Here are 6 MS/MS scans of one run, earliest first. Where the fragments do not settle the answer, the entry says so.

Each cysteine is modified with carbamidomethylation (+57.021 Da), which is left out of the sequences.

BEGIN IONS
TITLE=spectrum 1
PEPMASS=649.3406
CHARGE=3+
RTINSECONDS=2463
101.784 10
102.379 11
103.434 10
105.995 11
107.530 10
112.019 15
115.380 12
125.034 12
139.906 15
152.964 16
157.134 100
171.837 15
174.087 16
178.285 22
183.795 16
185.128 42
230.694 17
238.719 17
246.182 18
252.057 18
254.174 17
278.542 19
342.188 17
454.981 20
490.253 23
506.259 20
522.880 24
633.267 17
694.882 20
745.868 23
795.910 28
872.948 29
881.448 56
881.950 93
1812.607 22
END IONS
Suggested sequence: AIATVSENTKQEAIDEVK (confidence 0.60) or none of these (confidence 0.40)
Peak assignments: 246.182 [y2], 490.253 [y4], 745.868 [y13^2], 881.448 [y16^2], 185.128 [b2], 872.948 [y16-NH3^2], 157.134 [a2], 881.950 [y16^2 isotope]

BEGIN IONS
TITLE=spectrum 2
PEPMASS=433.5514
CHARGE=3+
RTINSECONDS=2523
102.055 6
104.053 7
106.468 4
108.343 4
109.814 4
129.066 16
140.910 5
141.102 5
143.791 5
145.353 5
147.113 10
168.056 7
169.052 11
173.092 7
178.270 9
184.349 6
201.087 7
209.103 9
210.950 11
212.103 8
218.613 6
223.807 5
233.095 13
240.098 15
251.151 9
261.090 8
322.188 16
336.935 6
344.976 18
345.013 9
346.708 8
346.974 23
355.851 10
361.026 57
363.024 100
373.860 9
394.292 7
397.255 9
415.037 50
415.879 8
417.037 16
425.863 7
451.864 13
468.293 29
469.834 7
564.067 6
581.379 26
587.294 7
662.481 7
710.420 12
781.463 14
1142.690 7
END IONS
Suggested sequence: EQMEAEIAHLK (confidence 0.95)
Explained intensity: 20%; From protein: Kinectin (KTN1, Q86UP2); Location: 413-423; Residues the ladder does not order: E1-E4, H9-L10
Peak assignments: 147.113 [y1], 397.255 [y3], 468.293 [y4], 581.379 [y5], 710.420 [y6], 781.463 [y7], 346.708 [y6-H2O^2], 240.098 [b2-H2O], 102.055 [a1], 104.053 [imm(M)]

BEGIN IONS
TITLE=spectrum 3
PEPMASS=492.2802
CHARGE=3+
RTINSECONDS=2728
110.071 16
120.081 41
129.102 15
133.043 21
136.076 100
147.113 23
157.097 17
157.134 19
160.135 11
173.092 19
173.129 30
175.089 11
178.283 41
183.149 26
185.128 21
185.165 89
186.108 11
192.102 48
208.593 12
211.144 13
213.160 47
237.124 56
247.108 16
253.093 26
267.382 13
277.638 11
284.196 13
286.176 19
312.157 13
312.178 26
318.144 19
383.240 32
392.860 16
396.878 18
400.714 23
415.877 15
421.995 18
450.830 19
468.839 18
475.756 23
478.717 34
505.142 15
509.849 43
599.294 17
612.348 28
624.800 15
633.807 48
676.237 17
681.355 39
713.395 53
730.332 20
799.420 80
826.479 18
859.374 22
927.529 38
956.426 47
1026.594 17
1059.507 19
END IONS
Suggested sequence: YTALVTLTTQHVK (confidence 0.99)
Explained intensity: 29%; From protein: Microtubule-actin cross-linking factor 1, isoforms 1/2/3/4/5 (MACF1, Q9UPN3); Location: 1392-1404; Residues the ladder does not order: Y1-L4, T9-Q10, H11-V12
Peak assignments: 147.113 [y1], 383.240 [y3], 612.348 [y5], 713.395 [y6], 826.479 [y7], 927.529 [y8], 1026.594 [y9], 129.102 [y1-H2O], 247.108 [b2-H2O], 318.144 [b3-H2O], 237.124 [a2], 284.196 [internal ALV], 286.176 [internal TAL], 110.071 [imm(H)], 136.076 [imm(Y)]

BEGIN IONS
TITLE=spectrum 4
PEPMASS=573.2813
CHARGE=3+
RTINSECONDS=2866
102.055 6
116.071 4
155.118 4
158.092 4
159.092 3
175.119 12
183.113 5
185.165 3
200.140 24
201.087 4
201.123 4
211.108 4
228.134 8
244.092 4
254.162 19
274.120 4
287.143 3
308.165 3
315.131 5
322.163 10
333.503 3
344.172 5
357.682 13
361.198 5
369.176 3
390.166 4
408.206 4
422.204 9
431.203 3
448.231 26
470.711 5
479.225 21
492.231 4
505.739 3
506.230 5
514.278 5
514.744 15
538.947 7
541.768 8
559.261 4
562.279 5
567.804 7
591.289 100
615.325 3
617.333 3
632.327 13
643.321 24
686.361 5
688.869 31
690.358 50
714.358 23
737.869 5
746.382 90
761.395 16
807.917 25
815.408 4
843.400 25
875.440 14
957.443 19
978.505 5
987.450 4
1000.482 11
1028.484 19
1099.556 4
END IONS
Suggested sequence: NERKDAEGWETVQR (confidence 0.65) or none of these (confidence 0.35)
Peak assignments: 175.119 [y1], 875.440 [y7], 737.869 [y12^2], 244.092 [b2], 643.321 [b5], 322.163 [b5^2], 714.358 [b6], 357.682 [b6^2], 843.400 [b7], 422.204 [b7^2], 158.092 [y1-NH3], 987.450 [y8-NH3], 615.325 [a5], 686.361 [a6], 815.408 [a7], 102.055 [imm(E)], 159.092 [imm(W)]

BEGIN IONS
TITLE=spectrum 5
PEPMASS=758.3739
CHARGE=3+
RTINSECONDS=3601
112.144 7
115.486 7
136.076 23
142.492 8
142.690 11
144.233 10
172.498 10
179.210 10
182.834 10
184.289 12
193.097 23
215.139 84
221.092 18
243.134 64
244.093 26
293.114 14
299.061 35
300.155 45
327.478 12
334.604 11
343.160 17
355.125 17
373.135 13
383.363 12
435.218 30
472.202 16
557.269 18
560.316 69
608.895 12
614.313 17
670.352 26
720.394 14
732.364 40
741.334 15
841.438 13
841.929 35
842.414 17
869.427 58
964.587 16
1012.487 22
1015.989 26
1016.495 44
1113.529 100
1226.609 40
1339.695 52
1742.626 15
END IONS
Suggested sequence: unidentified

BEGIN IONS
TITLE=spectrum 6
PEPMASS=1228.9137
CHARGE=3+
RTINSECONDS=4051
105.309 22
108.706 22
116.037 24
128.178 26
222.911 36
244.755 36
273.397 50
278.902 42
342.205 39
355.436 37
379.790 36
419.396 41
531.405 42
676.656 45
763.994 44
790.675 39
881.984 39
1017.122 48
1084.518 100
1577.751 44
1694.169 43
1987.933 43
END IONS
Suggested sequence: unknown

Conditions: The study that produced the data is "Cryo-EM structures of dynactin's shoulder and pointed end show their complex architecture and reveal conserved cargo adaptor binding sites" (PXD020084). Sample from Homo sapiens. The sample: run type: fraction series; material: purified dynactin complex from brain; treatment: BS3 crosslinking; dose: 1.5 mM BS3; time: 2 hours crosslinking at 4 °C; extract: strong cation exchange crosslink enrichment; fraction: SCX fractions 16-17. Digestion of the proteins employed trypsin. Instrument | Orbitrap Fusion Lumos.